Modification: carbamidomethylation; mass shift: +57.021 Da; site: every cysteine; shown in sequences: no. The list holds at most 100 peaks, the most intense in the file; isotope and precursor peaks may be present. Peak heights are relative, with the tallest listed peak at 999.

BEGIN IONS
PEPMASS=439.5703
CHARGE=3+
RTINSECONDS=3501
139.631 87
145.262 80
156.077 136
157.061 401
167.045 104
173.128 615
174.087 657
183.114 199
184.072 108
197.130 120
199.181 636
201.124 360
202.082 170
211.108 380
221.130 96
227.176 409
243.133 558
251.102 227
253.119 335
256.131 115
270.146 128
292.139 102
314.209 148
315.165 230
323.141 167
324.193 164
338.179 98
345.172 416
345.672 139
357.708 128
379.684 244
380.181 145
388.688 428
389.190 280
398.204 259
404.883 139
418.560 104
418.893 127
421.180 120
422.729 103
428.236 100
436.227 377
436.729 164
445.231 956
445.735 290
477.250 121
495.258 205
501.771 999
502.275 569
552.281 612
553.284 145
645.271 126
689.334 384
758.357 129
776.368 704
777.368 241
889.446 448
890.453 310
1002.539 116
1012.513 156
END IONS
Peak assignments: 398.204 = y3 | 495.258 = y4 | 552.281 = y5 | 689.334 = y6 | 345.172 = y6(2+) | 776.368 = y7 | 388.688 = y7(2+) | 889.446 = y8 | 445.231 = y8(2+) | 1002.539 = y9 | 501.771 = y9(2+) | 202.082 = b2 | 315.165 = b3 | 243.133 = y2-H2O | 477.250 = y4-H2O | 758.357 = y7-H2O | 379.684 = y7-H2O(2+) | 436.227 = y8-H2O(2+) | 184.072 = b2-H2O | 174.087 = a2 | 173.128 = int. SL-CO | 183.114 = int. SL-H2O | 199.181 = int. LL-CO | 201.124 = int. SL | 227.176 = int. LL | 292.139 = int. HGP | 314.209 = int. SLL | 421.180 = int. GPHE | 345.672 = y6(2+) M+1 | 380.181 = y7-H2O(2+) M+1 | 389.190 = y7(2+) M+1 | 436.729 = y8-H2O(2+) M+1 | 445.735 = y8(2+) M+1 | 502.275 = y9(2+) M+1 | 553.284 = y5 M+1 | 777.368 = y7 M+1 | 890.453 = y8 M+1
Peptide call: NSLLLSHGPHEL
Probability: 0.99
Formula: C58H93N17O18 | Theoretical neutral mass: 1315.6884 Da | Mass error: +0.5 ppm | Source protein: Vitellogenin domain-containing protein (RvY_01091-1, A0A1D1UL60) | Position in protein: 1384-1395 | Taxon: Ramazzottius varieornatus | Precursor neutral mass: 1315.689 Da | Specificity: one end was not made by the enzyme | Order not shown by the fragments: N1-S2, H10-L12

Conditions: The study's record names Ramazzottius varieornatus and Hypsibius exemplaris. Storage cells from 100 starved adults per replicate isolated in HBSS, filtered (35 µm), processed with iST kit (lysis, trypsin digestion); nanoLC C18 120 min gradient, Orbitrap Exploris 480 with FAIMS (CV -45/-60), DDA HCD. Sample conditions: material: storage cells; treatment: starved 48 h. Proteins were digested with trypsin. Note that the data were acquired on Orbitrap Exploris 480 with HCD fragmentation.